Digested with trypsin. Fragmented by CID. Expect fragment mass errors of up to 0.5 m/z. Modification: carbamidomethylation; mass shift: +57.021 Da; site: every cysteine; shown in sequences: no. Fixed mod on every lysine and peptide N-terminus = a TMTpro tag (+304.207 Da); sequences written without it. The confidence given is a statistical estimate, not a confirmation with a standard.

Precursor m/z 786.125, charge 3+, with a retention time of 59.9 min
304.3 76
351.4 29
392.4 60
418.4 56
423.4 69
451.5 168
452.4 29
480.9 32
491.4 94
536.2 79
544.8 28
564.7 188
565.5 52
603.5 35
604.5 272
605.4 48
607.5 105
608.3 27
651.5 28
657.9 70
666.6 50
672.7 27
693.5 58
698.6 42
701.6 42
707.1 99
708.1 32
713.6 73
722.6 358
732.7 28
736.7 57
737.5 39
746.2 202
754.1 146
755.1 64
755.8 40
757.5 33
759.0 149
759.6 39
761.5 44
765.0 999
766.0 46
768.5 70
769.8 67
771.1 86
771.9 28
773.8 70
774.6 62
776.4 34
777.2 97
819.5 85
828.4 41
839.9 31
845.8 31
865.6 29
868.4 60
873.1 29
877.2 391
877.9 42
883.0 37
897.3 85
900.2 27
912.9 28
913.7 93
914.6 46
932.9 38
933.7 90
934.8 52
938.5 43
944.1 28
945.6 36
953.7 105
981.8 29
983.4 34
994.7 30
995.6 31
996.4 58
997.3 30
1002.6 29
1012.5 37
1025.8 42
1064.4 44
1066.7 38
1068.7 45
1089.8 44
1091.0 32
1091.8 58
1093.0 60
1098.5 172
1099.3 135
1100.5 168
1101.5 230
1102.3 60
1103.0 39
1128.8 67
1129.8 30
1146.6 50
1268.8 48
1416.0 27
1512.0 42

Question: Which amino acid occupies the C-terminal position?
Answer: Arginine (R).

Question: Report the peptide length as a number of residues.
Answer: 17 amino acid residues.

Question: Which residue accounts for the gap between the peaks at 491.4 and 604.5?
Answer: A difference of 113.1 is observed; it matches leucine or isoleucine (L/I), residue mass 113.1.

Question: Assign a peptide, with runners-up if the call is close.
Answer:
- SVLPPDGNGSPVLPDKR - 0.99

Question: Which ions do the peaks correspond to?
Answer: 607.5 is y2+; 819.5 is y4+; 1128.8 is y7+; 877.2 is y14++; 933.7 is y15++; 392.4 is b1+; 491.4 is b2+; 604.5 is b3+; 701.6 is b4+; 913.7 is b6+; 1091.8 is b16++; 771.1 is y12-H2O++; 1066.7 is b8-H2O+; 722.6 is y3+ or y11++; 605.4 is b3+ 13C; 608.3 is y2+ 13C; 1129.8 is y7+ 13C